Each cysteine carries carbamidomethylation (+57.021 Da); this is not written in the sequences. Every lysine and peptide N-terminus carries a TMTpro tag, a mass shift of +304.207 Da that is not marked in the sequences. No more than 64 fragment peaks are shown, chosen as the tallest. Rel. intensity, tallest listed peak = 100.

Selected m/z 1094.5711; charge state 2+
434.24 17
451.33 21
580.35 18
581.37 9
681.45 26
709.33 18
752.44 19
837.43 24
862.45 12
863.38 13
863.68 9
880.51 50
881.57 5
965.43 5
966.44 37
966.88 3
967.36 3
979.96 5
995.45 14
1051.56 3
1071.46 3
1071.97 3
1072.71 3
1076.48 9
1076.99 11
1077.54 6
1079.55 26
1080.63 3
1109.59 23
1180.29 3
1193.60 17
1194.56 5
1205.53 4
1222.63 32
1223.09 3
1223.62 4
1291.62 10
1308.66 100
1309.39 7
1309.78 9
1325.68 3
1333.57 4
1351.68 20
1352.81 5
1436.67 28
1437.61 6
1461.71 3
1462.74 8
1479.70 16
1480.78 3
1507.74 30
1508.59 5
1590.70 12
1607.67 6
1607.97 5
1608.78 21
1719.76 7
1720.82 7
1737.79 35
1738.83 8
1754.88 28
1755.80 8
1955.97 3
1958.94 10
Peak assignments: 451.33: y1, 580.35: y2, 752.44: y4, 880.51: y5, 995.45: y6, 1109.59: y7, 1222.63: y8, 1351.68: y9, 1479.70: y10, 1607.67: y11, 1754.88: y12, 434.24: b1, 709.33: b3, 837.43: b4, 966.44: b5, 1079.55: b6, 1193.60: b7, 1308.66: b8, 1436.67: b9, 1507.74: b10, 1608.78: b11, 1737.79: b12, 862.45: y5-H2O, 863.38: y5-NH3, 1205.53: y8-NH3, 1333.57: y9-H2O, 1461.71: y10-H2O, 1462.74: y10-NH3, 1291.62: b8-NH3, 1719.76: b12-H2O, 1051.56: a6, 681.45: y3 or a3, 1590.70: b11-H2O or y11-NH3, 881.57: y5 13C, 1080.63: b6 13C, 1194.56: b7 13C, 1352.81: y9 13C, 1437.61: b9 13C, 1480.78: y10 13C, 1508.59: b10 13C, 1738.83: b12 13C, 1755.80: y12 13C
Candidate: EFQQELNDQATEK (high)
Chemical formula: C82[13C]14H152N20[15N]4O33 | Calculated monoisotopic mass: 2187.1305 Da | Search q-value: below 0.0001 | Protein match: N5-carboxyaminoimidazole ribonucleotide mutase (purE, A0ABY3WSB9) | Observed mass: 2187.128 Da

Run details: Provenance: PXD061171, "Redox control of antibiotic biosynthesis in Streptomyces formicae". Species of origin: Streptomyces formicae. The digesting enzyme was trypsin. MS instrument: Orbitrap Eclipse | fragmentation: CID. MS2 resolution: low (0.5 m/z tolerance).